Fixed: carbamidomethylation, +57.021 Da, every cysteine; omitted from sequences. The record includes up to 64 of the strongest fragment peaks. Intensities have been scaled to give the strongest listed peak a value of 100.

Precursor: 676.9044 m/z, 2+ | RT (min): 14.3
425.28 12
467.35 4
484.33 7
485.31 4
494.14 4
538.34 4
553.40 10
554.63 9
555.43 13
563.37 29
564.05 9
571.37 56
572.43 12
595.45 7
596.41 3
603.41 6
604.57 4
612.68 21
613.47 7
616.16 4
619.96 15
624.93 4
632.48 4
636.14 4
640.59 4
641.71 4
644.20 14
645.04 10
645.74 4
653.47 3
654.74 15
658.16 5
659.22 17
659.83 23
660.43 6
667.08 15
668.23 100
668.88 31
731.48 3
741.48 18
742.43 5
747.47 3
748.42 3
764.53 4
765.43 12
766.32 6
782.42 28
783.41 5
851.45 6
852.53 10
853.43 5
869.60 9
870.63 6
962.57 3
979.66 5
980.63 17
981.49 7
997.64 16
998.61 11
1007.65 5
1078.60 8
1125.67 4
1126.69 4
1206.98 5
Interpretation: NLKQQGIPQAKK, 99%
Formula: C59H105N19O17
Error: +0.5 ppm
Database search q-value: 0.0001
Neutral mass: 1351.794 Da
Residues the ladder does not order: G6-I7, P8-Q9
Interpreted peaks:
425.28 12 n/a
467.35 4 b(4)-NH3
484.33 7 b(4)
485.31 4 n/a
494.14 4 n/a
538.34 4 n/a
553.40 10 y(5)-H2O
554.63 9 n/a
555.43 13 n/a
563.37 29 y(10) 2+
564.05 9 n/a
571.37 56 y(5)
572.43 12 y(5) isotope
595.45 7 b(5)-NH3
596.41 3 b(5)-NH3 isotope
603.41 6 n/a
604.57 4 n/a
612.68 21 n/a
613.47 7 n/a
616.16 4 n/a
619.96 15 y(11) 2+
624.93 4 n/a
632.48 4 n/a
636.14 4 n/a
640.59 4 n/a
641.71 4 n/a
644.20 14 n/a
645.04 10 n/a
645.74 4 n/a
653.47 3 n/a
654.74 15 n/a
658.16 5 n/a
659.22 17 n/a
659.83 23 n/a
660.43 6 n/a
667.08 15 n/a
668.23 100 prec-H2O 2+
668.88 31 prec-NH3 2+
731.48 3 n/a
741.48 18 y(7)
742.43 5 y(7) isotope
747.47 3 n/a
748.42 3 n/a
764.53 4 b(7)-H2O
765.43 12 b(7)-NH3
766.32 6 b(7)-NH3 isotope
782.42 28 b(7)
783.41 5 b(7) isotope
851.45 6 n/a
852.53 10 y(8)-NH3
853.43 5 y(8)-NH3 isotope
869.60 9 y(8)
870.63 6 y(8) isotope
962.57 3 n/a
979.66 5 n/a
980.63 17 y(9)-NH3
981.49 7 y(9)-NH3 isotope
997.64 16 y(9)
998.61 11 y(9) isotope
1007.65 5 b(9)
1078.60 8 b(10)
1125.67 4 y(10)
1126.69 4 n/a
1206.98 5 n/a

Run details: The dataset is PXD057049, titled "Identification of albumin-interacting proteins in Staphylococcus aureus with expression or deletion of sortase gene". Taxonomy: Staphylococcus aureus. Albumin-bead pull-down of bacterial protein extracts; SDS-PAGE, 5 gel slices per lane, in-gel trypsin digestion; nano reverse-phase C18 LC-MS/MS on LTQ-Orbitrap Elite, data-dependent top-6, label-free quantification. Conditions of this sample: genotype: srtA deletion; treatment: albumin bait; extract: albumin pull-down. Digestion protease: trypsin. For these measurements the instrument was LTQ Orbitrap Elite and fragmentation was done by CID. Fragment tolerance: 0.5 m/z.